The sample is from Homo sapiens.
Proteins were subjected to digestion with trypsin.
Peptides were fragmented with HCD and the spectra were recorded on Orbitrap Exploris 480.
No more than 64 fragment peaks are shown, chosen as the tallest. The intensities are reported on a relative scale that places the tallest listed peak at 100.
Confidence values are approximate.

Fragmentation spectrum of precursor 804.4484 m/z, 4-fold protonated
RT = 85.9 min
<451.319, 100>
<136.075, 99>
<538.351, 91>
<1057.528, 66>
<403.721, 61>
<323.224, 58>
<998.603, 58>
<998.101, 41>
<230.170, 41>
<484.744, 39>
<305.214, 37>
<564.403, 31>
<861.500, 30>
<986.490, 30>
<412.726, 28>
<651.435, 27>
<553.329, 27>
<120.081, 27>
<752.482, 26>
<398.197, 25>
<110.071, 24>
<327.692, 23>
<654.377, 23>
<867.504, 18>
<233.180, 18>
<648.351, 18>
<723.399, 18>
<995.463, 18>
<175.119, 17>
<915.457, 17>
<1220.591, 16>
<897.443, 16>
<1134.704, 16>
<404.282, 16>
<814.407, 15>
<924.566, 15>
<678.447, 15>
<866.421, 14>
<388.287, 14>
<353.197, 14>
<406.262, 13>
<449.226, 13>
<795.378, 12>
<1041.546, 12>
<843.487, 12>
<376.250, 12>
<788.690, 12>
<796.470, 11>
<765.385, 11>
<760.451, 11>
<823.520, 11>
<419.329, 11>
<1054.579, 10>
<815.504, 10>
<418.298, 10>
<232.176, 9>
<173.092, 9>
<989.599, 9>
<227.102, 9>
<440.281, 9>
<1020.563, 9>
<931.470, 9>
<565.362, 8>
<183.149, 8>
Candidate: (tmtpro)-TFTC(cam)TAAYPE(me)SK(tmtpro)TPLTATLSK(tmtpro) - probable, 85%
Molecular formula: C126[13C]21H239N27[15N]6O43S; Monoisotopic mass: 3213.7777 Da; Intensity explained: 53%; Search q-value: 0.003; Order not shown by the fragments: P9-T13, P14-L15
Ion assignments: 451.319 is y1 | 136.075 is immonium Y | 538.351 is y2 | 1057.528 is b7 | 998.603 is y13²⁺ isotope | 998.101 is y13²⁺ | 305.214 is tag ion | 861.500 is int(PE(me)SK(tmtpro)T) | 986.490 is b6 | 651.435 is y3 | 553.329 is b2 | 120.081 is immonium F | 752.482 is y4 | 654.377 is b3 | 915.457 is b5 | 1220.591 is b8 | 897.443 is b5-H2O | 1134.704 is y8 | 814.407 is b4 | 924.566 is y6 | 406.262 is b1 | 760.451 is int(PE(me)SK(tmtpro)) | 823.520 is y5 | 173.092 is int(TA)